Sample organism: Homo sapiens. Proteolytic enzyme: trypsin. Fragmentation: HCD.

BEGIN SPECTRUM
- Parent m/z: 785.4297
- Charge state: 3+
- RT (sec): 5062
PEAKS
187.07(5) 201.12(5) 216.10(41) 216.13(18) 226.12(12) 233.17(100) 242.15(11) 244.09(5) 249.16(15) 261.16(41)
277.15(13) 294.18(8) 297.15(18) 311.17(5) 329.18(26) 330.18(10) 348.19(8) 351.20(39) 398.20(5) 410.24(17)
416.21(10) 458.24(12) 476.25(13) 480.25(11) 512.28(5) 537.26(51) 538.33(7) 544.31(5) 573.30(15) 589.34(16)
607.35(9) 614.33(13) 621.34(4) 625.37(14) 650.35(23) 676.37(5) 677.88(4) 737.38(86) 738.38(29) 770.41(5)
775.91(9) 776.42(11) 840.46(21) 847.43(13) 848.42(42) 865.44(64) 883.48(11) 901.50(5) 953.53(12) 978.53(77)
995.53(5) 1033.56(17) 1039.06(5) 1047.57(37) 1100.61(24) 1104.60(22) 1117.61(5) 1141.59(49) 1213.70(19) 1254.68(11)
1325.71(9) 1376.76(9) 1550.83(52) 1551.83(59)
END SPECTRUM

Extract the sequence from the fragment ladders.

The neutral mass calculated from the precursor m/z 785.4297 and charge 3+ is 2353.267 Da.

y series, read from the C-terminus, starting from water plus a proton (19.018):
y2 294.18: +275.16 = a gap that fits F + K (order open)
y3 351.20: +57.02 = G
y4 480.25: +129.05 = E
y5 537.26: +57.01 = G
y6 650.35: +113.09 = L/I
y7 737.38: +87.03 = S
y8 865.44: +128.06 = Q
y9 978.53: +113.09 = L/I
y10 1141.59: +163.06 = Y
y11 1254.68: +113.09 = L/I
y12 1325.71: +71.03 = A
y? 1550.83: +225.12 = a gap that fits P + Q (order open)
From the last y ion up to MH+: 803.44 = an unresolved gap

b ladder, starting at 1.007 for a proton, read from the N-terminus:
b2 261.16: +260.15 = a gap that fits F + L/I (order open)
b3 348.19: +87.03 = S
b4 476.25: +128.06 = Q
b5 589.34: +113.09 = L/I
b6 676.37: +87.03 = S
b8 901.50: +225.13 = a gap that fits K + P, or P + Q (order open)
b? 1100.61: +199.11 = a gap that fits A + Q (order open)
b? 1213.70: +113.09 = L/I
b? 1376.76: +163.06 = Y

The complement of y 1550.83 lies 128.08 from b 676.37: K
The complement of y 1550.83 lies 97.05 from b 901.50: P
The complement of y 1325.71 lies 128.07 from b 901.50: a gap that fits Q, or A + G (order open)

That gives (260.15 Da)SQLSKP(128.07 Da)ALYLQSLGEG(275.16 Da); these steps do not settle the rest. Leu and Ile weigh the same, so both are written L.

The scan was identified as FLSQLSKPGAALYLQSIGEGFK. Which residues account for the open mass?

FL accounts for the 260.15 gap (calc. 260.152).
GA accounts for the 128.07 gap (calc. 128.059).
FK accounts for the 275.16 gap (calc. 275.163).
Calculated mass 2353.268 Da; observed 2353.267 Da.

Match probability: 99%
Annotated peaks:
ion	m/z
int. GE	187.07
int. LS	201.12
int. SQ	216.10
int. SK	216.13
int. PGA	226.12
a2	233.17
int. QL	242.15
int. GEG	244.09
b2	261.16
y2-NH3	277.15
y2	294.18
int. PGAA	297.15
int. LSQ-H2O	311.17
int. LSQ	329.18
b3-H2O	330.18
b3	348.19
y3	351.20
int. PGAAL	410.24
int. SQLS	416.21
b4-H2O	458.24
b4	476.25
y4	480.25
y5	537.26
int. PGAALY	573.30
b5	589.34
b12(2+)	607.35
y6	650.35
b6	676.37
y7	737.38
y15(2+)	775.91
y15(2+)+i	776.42
y8-H2O	847.43
y8-NH3	848.42
y8	865.44
y17(2+)	883.48
b8	901.50
y9	978.53
y19-NH3(2+)	995.53
y20-NH3(2+)	1039.06
y20(2+)	1047.57
b11	1100.61
b21(2+)	1104.60
y10	1141.59
b12	1213.70
y11	1254.68
y12	1325.71
b13	1376.76
y15	1550.83
y15+i	1551.83